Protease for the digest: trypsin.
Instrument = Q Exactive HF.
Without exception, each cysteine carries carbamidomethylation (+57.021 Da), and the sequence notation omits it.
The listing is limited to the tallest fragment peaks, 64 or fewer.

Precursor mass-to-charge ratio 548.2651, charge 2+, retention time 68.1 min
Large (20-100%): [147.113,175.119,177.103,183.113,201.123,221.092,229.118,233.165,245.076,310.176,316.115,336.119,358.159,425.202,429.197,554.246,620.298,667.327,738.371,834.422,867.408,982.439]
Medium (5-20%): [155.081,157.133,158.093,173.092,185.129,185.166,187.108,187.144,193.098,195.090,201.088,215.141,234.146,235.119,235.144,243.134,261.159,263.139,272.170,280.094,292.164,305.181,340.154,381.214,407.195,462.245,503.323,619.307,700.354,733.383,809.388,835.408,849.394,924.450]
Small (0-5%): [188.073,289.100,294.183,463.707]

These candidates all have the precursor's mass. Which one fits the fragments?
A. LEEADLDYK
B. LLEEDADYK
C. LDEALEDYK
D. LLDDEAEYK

Best fit: C

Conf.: almost certain
Fragment matches: 147.113 = y1 | 310.176 = y2 | 425.202 = y3 | 554.246 = y4 | 667.327 = y5 | 738.371 = y6 | 867.408 = y7 | 982.439 = y8 | 229.118 = b2 | 358.159 = b3 | 429.197 = b4 | 292.164 = y2-H2O | 407.195 = y3-H2O | 849.394 = y7-H2O | 340.154 = b3-H2O | 201.123 = a2 | 157.133 = internal AL-CO | 173.092 = internal EA-CO | 185.129 = internal AL | 201.088 = internal EA | 215.141 = internal LE-CO | 243.134 = internal LE | 245.076 = internal DE | 316.115 = internal DEA